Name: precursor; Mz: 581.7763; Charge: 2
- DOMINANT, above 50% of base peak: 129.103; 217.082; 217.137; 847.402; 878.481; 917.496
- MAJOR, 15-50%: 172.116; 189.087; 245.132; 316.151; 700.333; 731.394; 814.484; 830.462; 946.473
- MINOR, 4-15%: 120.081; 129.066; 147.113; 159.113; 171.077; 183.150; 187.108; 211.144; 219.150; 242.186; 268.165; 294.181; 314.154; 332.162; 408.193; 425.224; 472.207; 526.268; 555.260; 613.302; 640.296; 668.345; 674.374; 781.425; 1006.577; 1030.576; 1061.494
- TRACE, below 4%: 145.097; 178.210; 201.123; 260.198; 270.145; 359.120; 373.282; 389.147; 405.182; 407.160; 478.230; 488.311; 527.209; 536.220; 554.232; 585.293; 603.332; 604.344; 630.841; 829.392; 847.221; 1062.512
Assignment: TDVFSSTMFK (0.99)
Matched intensity: 40%
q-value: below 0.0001
Taxon: Trichoplusia ni
Order not fixed by the main ion series: none
Assignments: 147.113 (y1) | 294.181 (y2) | 425.224 (y3) | 526.268 (y4) | 613.302 (y5) | 700.333 (y6) | 847.402 (y7) | 946.473 (y8) | 1061.494 (y9) | 217.082 (b2) | 316.151 (b3) | 129.103 (y1-H2O) | 408.193 (y3-NH3) | 829.392 (y7-H2O) | 189.087 (a2) | 407.160 (internal-SSTM) | 120.081 (F immonium)

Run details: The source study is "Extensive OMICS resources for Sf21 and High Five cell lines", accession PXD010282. Organisms in this study: Spodoptera frugiperda and Trichoplusia ni. Protease used: trypsin. Fragment peaks have been charge-reduced to 1+ wherever their charge could be determined.